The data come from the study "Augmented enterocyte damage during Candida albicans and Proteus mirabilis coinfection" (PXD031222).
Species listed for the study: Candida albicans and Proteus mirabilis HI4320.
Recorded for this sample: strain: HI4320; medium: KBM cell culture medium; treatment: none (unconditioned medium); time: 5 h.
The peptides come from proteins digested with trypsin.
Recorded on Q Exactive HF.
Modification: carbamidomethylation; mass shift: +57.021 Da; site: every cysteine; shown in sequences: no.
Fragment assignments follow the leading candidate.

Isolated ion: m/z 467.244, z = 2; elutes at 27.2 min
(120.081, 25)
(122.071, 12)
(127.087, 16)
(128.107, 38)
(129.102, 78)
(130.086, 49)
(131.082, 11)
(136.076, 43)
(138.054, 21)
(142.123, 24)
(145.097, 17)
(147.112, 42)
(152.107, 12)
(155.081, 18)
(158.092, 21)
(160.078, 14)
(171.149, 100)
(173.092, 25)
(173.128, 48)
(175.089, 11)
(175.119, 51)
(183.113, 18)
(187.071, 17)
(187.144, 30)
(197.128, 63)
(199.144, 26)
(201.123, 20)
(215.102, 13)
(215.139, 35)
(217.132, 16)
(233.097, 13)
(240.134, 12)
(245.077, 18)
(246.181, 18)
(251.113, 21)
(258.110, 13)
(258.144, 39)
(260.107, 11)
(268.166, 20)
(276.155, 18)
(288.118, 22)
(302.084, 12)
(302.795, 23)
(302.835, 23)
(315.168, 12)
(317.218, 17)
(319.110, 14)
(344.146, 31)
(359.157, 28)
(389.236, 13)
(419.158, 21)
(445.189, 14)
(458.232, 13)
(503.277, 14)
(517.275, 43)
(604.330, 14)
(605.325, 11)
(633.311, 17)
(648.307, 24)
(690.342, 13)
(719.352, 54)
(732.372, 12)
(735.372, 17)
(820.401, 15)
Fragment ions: 175.119 [y1], 517.275 [y5], 648.307 [y6], 719.352 [y7], 820.401 [y8], 215.139 [b2], 158.092 [y1-NH3], 197.128 [b2-H2O], 268.166 [b3-H2O], 187.144 [a2], 260.107 [AMG internal]
Call: LTAMGVGER, probability 99%
Elemental formula: C38H68N12O13S | Theoretical neutral mass: 932.4750 Da | Intensity explained: 23% | Bonds covered: 5 of 8 | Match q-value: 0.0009 | From protein: Leucine--tRNA ligase (leuS, B4EV14) | Position in protein: 403-411 | Organism: Proteus mirabilis